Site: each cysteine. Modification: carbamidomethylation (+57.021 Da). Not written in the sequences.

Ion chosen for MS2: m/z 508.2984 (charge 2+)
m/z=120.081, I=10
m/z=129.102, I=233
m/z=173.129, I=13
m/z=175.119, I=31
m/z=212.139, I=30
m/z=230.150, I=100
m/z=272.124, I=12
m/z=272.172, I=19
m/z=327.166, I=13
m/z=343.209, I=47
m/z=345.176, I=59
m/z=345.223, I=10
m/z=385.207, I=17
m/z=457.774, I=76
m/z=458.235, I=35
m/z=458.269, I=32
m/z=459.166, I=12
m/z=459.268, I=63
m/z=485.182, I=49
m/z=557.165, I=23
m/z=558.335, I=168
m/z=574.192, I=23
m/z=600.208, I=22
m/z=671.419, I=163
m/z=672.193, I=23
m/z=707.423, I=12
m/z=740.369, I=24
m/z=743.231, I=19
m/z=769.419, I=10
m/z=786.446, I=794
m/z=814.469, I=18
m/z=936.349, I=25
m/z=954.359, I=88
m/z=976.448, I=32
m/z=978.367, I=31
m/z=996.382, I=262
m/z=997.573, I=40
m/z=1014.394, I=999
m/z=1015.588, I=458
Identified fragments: 175.119 -> y1, 345.223 -> y3, 459.268 -> y4, 558.335 -> y5, 671.419 -> y6, 786.446 -> y7, 457.774 -> y8 2+, 230.150 -> b2, 345.176 -> b3, 769.419 -> y7-NH3, 212.139 -> b2-H2O, 327.166 -> b3-H2O, 1015.588 -> parent
Candidates:
  TKDIVNGLR [very high]
Mods: none | Precursor mass error: +0.1 ppm | Explained intensity: 48% | Bonds covered: 7 of 8 | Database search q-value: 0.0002 | Organism: Homo sapiens | Neutral mass: 1014.582 Da | Residues whose order the peaks leave open: G7-L8

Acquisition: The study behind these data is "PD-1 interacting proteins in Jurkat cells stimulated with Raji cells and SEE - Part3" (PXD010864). The origin of the sample is Homo sapiens. Affinity purification-mass spectrometry of Twin-Strep-tagged PD-1 expressed in Jurkat T cells to define the PD-1 interactome after contact with Raji B cells, with or without PD-L1 and the superantigen SEE. Cells were lysed before or 2 and 5 min after contact, with untagged PD-1 Jurkat cells as specificity controls, in three biological replicates. The runs here are peak lists from data-dependent runs used for spectral library building. Conditions of this sample: strain: Jurkat T cells with Raji B cells; material: cell lysate; extract: Strep-Tactin affinity purification of PD-1 complexes. Proteins were subjected to digestion with trypsin. Run on Orbitrap Fusion Lumos. The peak lists were processed by MaxQuant, which moves fragments of known charge to their 1+ m/z.